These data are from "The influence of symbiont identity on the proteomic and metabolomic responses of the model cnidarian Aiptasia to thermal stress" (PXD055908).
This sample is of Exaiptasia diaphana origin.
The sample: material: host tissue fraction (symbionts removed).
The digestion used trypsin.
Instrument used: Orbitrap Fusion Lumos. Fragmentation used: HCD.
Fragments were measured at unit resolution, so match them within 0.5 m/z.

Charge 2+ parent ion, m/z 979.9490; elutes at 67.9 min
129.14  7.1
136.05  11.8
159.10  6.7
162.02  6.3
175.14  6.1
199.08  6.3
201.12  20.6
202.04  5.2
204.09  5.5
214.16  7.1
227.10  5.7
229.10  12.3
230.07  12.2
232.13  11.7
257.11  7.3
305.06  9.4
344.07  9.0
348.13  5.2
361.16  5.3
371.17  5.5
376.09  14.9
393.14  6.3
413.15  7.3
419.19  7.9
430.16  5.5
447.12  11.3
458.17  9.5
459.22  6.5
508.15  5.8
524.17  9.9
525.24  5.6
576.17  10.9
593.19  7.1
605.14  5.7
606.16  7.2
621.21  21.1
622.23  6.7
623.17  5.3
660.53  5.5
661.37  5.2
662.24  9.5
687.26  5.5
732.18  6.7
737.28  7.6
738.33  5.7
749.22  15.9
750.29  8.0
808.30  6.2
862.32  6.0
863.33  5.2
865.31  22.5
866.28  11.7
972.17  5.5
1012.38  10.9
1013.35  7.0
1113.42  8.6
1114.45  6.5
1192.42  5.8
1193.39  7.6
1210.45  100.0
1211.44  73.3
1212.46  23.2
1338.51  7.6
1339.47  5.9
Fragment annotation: 175.14 is y1+ +R | 232.13 is y2+ +G | 361.16 is y3+ +E | 524.17 is y4+ +Y | 737.28 is y6+ +NV | 808.30 is y7+ +A | 865.31 is y8+ +G | 1012.38 is y9+ +F | 1113.42 is y10+ +T | 1210.45 is y11+ +P | 1338.51 is y12+ +Q | 229.10 is b2+ +DI | 344.07 is b3+ +D | 458.17 is b4+ +N | 621.21 is b5+ +Y | 749.22 is b6+ +Q | 605.14 is y5-H2O+ | 1192.42 is y11-H2O+ | 1193.39 is y11-NH3+ | 732.18 is b6-NH3+ | 201.12 is a2+ | 430.16 is a4+ | 593.19 is a5+ | 136.05 is imm Y | 622.23 is b5+ 13C | 750.29 is b6+ 13C | 866.28 is y8+ 13C | 1013.35 is y9+ 13C | 1114.45 is y10+ 13C | 1211.44 is y11+ 13C | 1339.47 is y12+ 13C
Sequence: DIDNYQPTFGANVYEGR
Estimated confidence: very strong, 99%
Could also be: none close
PTMs: none
Precursor error: +1.4 ppm
Explained intensity: 65%
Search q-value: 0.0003
Organism: Exaiptasia diaphana
Precursor neutral mass: 1957.883 Da
Order taken from the database: D1-I2, N12-V13